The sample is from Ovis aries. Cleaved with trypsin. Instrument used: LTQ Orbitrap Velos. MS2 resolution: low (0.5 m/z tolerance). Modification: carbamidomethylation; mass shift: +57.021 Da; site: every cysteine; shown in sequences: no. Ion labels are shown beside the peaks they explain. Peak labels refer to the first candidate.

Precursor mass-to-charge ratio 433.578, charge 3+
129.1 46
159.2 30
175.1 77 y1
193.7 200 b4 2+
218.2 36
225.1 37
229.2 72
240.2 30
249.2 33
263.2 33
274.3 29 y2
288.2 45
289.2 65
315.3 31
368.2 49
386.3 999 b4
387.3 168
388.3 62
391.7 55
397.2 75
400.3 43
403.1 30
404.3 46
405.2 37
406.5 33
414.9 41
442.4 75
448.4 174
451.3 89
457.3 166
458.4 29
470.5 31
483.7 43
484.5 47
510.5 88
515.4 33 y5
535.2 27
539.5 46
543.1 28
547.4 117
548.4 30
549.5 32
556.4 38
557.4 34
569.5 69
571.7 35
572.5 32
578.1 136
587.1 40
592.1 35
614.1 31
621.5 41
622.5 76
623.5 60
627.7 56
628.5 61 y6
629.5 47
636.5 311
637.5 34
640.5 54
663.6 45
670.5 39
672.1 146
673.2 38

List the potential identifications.
QEGARELGALVR
Assignment confidence: almost certain